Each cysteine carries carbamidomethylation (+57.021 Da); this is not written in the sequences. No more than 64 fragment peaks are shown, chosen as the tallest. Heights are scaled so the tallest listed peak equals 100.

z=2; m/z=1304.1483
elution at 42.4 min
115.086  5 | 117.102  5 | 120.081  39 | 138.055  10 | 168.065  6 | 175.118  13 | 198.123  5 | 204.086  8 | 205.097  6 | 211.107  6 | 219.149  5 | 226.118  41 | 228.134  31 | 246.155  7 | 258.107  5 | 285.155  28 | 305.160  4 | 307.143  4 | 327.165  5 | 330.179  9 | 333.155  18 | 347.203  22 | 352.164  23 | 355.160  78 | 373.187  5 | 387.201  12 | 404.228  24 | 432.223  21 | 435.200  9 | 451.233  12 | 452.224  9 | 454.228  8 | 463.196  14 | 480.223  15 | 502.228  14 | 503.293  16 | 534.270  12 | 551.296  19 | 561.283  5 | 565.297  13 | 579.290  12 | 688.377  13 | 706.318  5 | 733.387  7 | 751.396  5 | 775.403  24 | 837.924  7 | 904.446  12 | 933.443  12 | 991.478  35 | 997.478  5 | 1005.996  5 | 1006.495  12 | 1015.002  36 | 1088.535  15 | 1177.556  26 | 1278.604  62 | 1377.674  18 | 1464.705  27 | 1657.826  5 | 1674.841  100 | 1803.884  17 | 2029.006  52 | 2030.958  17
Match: VQGFFPQEPLSVTWSESGQGVTAR (confident, 99%)
Molecular formula: C117H175N31O37
Calculated mass: 2606.2765 Da
Mass error: +2.1 ppm
Share of listed intensity explained: 86%
Organism: Homo sapiens
What each peak is: immonium F (120.08) | y1 (175.12) | PQ-CO internal (198.12) | GF internal (205.10) | b2-NH3 (211.11) | PQ internal (226.12) | b2 (228.13) | y2 (246.16) | QE internal (258.11) | b3 (285.16) | y3-NH3 (330.18) | QGF internal (333.16) | y3 (347.20) | GFF internal (352.16) | PQE internal (355.16) | FPQ internal (373.19) | VTW internal (387.20) | a4 (404.23) | b4 (432.22) | QGFF internal (480.22) | FPQE internal (502.23) | y5 (503.29) | a5 (551.30) | b5-H2O (561.28) | PQEPL internal (565.30) | b5 (579.29) | y7 (688.38) | y8 (775.40) | y16^2 (837.92) | y9 (904.45) | b8 (933.44) | y10 (991.48) | y19-H2O^2 (1006.00) | y19-NH3^2 (1006.50) | y19^2 (1015.00) | y20^2 (1088.54) | y11 (1177.56) | y12 (1278.60) | y13 (1377.67) | y14 (1464.71) | y16-NH3 (1657.83) | y16 (1674.84) | y17 (1803.88) | y19 (2029.01)

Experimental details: Source species: Homo sapiens. Recorded for this sample: material: urine; clinical group: healthy; extract: protein fraction (ultrafiltration retentate, digested); fraction: fraction 3-5; method: LC-MS/MS, Q Exactive. Fragment ions were generated by HCD.